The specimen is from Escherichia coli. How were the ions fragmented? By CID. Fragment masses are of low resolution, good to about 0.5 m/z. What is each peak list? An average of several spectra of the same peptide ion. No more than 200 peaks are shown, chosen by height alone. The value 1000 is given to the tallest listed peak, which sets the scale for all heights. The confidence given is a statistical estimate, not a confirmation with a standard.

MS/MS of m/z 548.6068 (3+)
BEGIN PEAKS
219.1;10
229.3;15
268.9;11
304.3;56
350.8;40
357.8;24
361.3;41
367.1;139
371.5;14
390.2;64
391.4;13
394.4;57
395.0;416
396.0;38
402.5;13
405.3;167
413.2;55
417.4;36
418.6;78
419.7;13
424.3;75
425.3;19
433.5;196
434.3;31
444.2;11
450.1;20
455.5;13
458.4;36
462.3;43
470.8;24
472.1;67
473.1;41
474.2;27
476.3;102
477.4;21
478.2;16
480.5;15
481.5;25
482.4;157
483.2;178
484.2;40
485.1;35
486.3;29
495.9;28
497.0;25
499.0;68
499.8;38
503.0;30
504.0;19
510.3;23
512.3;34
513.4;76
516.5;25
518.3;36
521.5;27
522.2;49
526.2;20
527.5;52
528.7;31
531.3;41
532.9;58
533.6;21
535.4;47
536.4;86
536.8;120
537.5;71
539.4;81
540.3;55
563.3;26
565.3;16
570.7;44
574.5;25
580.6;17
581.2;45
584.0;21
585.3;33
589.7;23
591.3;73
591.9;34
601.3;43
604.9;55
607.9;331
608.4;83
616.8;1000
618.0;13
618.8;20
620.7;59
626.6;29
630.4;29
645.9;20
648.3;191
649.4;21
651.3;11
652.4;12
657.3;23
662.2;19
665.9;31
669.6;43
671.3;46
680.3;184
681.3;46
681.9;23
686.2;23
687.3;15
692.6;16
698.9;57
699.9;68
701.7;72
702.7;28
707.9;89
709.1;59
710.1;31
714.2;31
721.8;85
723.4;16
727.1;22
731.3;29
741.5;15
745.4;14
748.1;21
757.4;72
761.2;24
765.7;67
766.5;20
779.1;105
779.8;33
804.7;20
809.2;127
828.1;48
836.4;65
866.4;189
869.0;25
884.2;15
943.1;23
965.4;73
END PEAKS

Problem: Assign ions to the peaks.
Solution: 405.3 = y3; 413.2 = b4; 433.5 = y8²⁺; 476.3 = y4; 477.4 = y4 isotope; 483.2 = y9²⁺; 510.3 = b5; 591.3 = y5; 648.3 = y6; 649.4 = y6 isotope; 680.3 = b7; 681.3 = b7 isotope

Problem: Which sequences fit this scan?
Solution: ELGIPAVVGC(cam)GDATER
Match probability: 99%

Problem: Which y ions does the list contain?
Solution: y3, y4, y5, y6, y8 and y9.

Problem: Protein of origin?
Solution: Phosphoenolpyruvate synthase (ppsA, P23538), residues 428 to 443.